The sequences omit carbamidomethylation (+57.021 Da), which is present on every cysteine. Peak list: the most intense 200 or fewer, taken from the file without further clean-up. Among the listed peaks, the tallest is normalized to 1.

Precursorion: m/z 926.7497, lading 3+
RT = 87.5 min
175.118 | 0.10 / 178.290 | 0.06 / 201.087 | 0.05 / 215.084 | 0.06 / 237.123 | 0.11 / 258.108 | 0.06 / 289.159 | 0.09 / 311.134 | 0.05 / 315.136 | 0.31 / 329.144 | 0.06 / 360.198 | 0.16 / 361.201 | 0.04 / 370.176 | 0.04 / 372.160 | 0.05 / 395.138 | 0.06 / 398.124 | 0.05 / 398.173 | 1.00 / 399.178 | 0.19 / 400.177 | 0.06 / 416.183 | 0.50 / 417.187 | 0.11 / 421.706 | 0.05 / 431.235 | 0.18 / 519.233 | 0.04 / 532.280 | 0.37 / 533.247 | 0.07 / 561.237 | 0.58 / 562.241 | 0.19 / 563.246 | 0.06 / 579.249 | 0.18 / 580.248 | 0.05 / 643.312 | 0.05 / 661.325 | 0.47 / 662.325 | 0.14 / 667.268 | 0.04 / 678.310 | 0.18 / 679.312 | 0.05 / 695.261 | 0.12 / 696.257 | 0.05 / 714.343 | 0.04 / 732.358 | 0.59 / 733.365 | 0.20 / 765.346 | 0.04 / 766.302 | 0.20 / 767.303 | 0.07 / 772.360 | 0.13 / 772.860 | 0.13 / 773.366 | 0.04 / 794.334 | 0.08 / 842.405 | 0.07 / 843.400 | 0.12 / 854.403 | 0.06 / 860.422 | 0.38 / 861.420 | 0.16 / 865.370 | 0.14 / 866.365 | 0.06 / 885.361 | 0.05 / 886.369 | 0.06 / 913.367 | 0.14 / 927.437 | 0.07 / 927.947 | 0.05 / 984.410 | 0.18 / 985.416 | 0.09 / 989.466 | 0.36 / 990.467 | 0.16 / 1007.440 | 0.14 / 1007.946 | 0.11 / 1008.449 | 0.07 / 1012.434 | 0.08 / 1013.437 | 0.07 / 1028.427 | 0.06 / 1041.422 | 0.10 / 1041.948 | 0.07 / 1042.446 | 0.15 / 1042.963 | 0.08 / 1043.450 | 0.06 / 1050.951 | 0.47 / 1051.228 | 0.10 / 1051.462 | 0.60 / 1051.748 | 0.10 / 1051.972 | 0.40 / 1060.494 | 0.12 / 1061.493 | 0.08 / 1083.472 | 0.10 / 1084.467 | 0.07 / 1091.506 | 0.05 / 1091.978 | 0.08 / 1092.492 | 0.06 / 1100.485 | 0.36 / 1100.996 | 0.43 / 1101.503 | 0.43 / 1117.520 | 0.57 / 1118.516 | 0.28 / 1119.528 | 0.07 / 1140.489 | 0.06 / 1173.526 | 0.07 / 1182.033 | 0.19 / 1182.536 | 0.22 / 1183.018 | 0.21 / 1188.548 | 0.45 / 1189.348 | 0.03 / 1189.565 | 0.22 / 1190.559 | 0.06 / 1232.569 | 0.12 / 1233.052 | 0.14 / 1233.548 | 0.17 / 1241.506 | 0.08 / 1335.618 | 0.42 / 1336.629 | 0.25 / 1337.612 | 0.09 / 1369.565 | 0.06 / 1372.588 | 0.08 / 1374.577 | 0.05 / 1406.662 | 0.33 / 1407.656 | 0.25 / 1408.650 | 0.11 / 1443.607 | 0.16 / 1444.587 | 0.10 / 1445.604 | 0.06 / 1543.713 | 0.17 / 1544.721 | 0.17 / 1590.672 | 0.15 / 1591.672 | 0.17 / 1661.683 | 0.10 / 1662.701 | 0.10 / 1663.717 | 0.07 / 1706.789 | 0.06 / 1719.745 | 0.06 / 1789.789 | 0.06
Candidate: unknown
Observed mass: 2777.227 Da

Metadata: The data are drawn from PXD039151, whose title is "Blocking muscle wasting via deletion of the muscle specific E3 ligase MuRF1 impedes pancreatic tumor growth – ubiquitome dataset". Biological source: Mus musculus. Recorded for this sample: material: tibialis anterior muscle (pooled); extract: diGly (K-ε-GG) ubiquitin remnant peptide enrichment. Enzyme used for proteolysis: trypsin. Instrument = Orbitrap Fusion Lumos; fragmentation = HCD.